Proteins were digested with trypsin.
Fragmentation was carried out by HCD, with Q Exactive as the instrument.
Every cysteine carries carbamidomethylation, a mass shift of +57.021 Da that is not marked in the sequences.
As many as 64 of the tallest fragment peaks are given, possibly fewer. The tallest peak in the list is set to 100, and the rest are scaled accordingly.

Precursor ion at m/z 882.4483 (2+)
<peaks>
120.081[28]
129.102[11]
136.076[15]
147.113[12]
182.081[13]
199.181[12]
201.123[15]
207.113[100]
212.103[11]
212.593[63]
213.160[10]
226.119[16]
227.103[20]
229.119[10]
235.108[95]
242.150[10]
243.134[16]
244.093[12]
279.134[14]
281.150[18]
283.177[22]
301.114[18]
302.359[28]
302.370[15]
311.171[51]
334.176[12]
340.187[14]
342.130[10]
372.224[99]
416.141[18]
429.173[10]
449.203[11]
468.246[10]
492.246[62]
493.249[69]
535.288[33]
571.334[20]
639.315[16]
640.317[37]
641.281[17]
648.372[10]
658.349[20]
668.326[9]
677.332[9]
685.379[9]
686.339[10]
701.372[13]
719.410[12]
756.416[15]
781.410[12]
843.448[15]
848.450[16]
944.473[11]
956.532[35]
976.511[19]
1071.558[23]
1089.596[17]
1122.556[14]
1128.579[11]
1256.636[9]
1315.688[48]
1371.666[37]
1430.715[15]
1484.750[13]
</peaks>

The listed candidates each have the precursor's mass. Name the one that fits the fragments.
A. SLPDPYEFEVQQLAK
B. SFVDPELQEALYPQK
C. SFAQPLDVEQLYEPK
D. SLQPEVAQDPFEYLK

Candidate B. Matches (b and y ions) = 2 for A, 14 for B, 2 for C and 2 for D.

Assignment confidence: near certain, 99%
Identified fragments:
- immonium F, 120.081
- y1-H2O, 129.102
- immonium Y, 136.076
- y1, 147.113
- a2, 207.113
- b2, 235.108
- b3, 334.176
- internal-PEL, 340.187
- internal-DPE, 342.130
- y3, 372.224
- b4, 449.203
- internal-PELQ, 468.246
- y4, 535.288
- y5, 648.372
- y11^2, 658.349
- internal-PELQEA, 668.326
- y6, 719.410
- y7, 848.450
- y8, 976.511
- y9, 1089.596
- y11, 1315.688
- y12, 1430.715